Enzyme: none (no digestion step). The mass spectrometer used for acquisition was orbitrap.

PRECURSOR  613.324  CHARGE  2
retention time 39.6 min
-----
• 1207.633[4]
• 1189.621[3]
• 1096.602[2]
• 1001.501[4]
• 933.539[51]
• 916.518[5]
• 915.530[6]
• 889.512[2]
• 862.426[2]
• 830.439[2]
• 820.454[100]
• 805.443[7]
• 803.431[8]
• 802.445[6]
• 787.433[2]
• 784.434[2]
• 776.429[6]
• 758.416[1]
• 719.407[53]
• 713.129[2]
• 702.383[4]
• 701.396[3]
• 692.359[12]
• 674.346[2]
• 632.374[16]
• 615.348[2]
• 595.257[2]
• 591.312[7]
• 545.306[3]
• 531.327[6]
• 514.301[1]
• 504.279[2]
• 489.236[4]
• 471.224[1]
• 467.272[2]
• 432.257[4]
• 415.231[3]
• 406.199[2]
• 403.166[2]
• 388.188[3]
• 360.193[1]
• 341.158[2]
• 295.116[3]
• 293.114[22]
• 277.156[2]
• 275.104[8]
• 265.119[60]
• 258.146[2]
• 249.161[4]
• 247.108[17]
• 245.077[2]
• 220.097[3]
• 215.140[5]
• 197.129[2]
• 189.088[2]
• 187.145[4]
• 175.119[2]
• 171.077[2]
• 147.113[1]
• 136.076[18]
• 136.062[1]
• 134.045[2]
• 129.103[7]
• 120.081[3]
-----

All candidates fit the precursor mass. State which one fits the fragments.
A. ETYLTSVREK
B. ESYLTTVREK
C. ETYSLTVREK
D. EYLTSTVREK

D (EYLTSTVREK).

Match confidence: high
Assigned peaks:
  820.454 y7
  265.119 a2
  719.407 y6
  933.539 y8
  293.114 b2
  136.076 imm(Y)
  632.374 y5
  275.104 b2-H2O
  803.431 y7-NH3
  129.103 y1-H2O
  531.327 y4
  915.530 y8-H2O
  802.445 y7-H2O
  916.518 y8-NH3
  215.140 internal LT
  702.383 y6-NH3
  432.257 y3
  249.161 internal YL-CO
  489.236 b4-H2O
  187.145 internal LT-CO
  388.188 b3-H2O
  701.396 y6-H2O
  415.231 y3-NH3
  171.077 internal TS-H2O
  1096.602 y9
  467.272 y8^2
  197.129 internal LT-H2O
  406.199 b3
  189.088 internal TS
  615.348 y5-NH3
  277.156 internal YL
  258.146 y2-H2O
  514.301 y4-NH3
  147.113 y1